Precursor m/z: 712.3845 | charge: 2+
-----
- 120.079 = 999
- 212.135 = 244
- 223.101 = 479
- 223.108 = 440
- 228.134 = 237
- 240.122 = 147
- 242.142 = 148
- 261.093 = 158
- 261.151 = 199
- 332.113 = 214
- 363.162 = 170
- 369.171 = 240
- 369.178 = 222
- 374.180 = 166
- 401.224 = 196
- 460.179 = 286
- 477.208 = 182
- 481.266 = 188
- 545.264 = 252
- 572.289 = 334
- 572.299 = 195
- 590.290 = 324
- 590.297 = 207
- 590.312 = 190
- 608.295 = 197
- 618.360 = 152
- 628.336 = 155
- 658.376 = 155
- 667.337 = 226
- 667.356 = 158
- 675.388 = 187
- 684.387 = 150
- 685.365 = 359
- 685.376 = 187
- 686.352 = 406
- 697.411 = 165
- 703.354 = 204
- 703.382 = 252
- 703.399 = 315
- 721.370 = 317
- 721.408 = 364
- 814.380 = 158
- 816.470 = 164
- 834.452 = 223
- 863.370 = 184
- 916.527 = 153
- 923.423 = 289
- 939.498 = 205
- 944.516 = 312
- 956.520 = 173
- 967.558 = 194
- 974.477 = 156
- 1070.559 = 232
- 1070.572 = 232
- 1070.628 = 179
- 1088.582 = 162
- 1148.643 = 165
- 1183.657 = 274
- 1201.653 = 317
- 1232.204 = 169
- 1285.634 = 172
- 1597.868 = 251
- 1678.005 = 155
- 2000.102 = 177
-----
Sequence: INSFGAILQGSLFG
Match probability: 0.99
Elemental formula: C66H102N16O19 | Precursor error: +2.6 ppm | Matched intensity: 40% | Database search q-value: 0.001 | Protein: Equilibrative nucleoside transporter 1 (SLC29A1, Q99808) | Protein's organism: Homo sapiens
Assignments: 120.08 F immonium, 223.11 y2, 228.13 b2, 363.16 internal SFGA, 572.29 b6-H2O, 590.29 b6, 608.30 y6, 675.39 a7, 685.37 b7-H2O, 686.35 b7-NH3, 703.38 b7, 721.37 y7, 816.47 b8, 834.45 y8, 916.53 a9, 944.52 b9, 1070.56 b11-H2O, 1088.58 b11, 1183.66 b12-H2O, 1201.65 b12

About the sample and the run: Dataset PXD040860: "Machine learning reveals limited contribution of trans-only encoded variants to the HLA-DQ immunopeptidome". Sample organism: Homo sapiens. Experimental condition: run type: fraction series; strain: IHW09013; material: HLA-homozygous B lymphoblastoid cells; medium: RPMI with 15% fetal bovine serum and sodium pyruvate; extract: HLA-DQ-bound peptides (SPVL3 antibody affinity eluate); fraction: RP-HPLC fraction 28. Protease treatment was omitted before the peptides were measured. The peptides were measured on TripleTOF 5600.